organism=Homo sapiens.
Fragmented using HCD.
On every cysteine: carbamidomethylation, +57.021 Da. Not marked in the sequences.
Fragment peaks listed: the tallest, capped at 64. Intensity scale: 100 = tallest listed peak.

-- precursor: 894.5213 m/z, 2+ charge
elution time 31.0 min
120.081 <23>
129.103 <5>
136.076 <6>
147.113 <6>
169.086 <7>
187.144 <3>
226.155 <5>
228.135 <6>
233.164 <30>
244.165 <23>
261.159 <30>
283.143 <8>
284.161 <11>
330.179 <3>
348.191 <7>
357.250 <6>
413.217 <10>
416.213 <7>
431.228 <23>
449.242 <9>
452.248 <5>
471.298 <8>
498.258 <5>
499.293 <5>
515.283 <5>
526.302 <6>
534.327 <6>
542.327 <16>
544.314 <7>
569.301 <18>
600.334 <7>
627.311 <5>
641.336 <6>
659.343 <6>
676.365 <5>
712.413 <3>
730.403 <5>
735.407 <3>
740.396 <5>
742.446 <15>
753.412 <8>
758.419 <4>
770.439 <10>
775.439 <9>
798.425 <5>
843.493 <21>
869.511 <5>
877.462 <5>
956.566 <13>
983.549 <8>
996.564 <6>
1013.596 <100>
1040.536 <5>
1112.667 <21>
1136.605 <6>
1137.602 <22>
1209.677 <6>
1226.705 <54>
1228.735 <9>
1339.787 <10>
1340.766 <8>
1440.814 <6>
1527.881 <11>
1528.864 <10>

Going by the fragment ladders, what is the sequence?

The neutral mass is 1787.028 Da for the 2+ precursor at m/z 894.5213.

Stepping through the y ions from the C-terminus, beginning from water plus a proton (19.018):
y1 147.113: +128.095 = K
y2 244.165: +97.052 = P
y3 357.250: +113.085 = L/I
y4 471.298: +114.048 = N
y5 542.327: +71.029 = A
y7 742.446: +200.119 = a mass that would fit L/I + S, or T + V
y8 843.493: +101.047 = T
y9 956.566: +113.073 = L/I
y10 1013.596: +57.030 = G
y11 1112.667: +99.071 = V
y12 1226.705: +114.038 = N
y13 1339.787: +113.082 = L/I
y15 1527.881: +188.094 = a mass that would fit S + T
Remaining mass between the last y ion and MH+: 260.15 = a mass that would fit F + L/I

Take a proton (1.007) as the start and read the b series from the N-terminus:
b2 261.159: +260.152 = a mass that would fit F + L/I
b3 348.191: +87.032 = S
b4 449.242: +101.051 = T
b6 676.365: +227.123 = a mass that would fit A + R, or L/I + N, or Q + V
b7 775.439: +99.074 = V

That gives [gap 260.152]STLNVGLT[gap 200.119]ANLPK; these steps do not settle the rest. Read L as L or I.

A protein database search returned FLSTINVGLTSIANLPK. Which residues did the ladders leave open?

260.152 = FL (calculated 260.152)
200.119 = SI (calculated 200.116)
Total: 1787.019 Da calculated, 1787.028 Da from the precursor.

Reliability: 0.99
Annotated peaks:
imm F	120.081
y1-H2O	129.103
y1	147.113
y2-H2O	226.155
internal IN	228.135
a2	233.164
y2	244.165
b2	261.159
b3-H2O	330.179
b3	348.191
y3	357.250
internal STIN	416.213
b4-H2O	431.228
b4	449.242
y4	471.298
y5	542.327
b5-H2O	544.314
b6-NH3	659.343
b6	676.365
y14-NH3²⁺	712.413
y7	742.446
b7	775.439
y8	843.493
y9	956.566
y10-NH3	996.564
y10	1013.596
y11	1112.667
y12-NH3	1209.677
y12	1226.705
y13	1339.787
y15	1527.881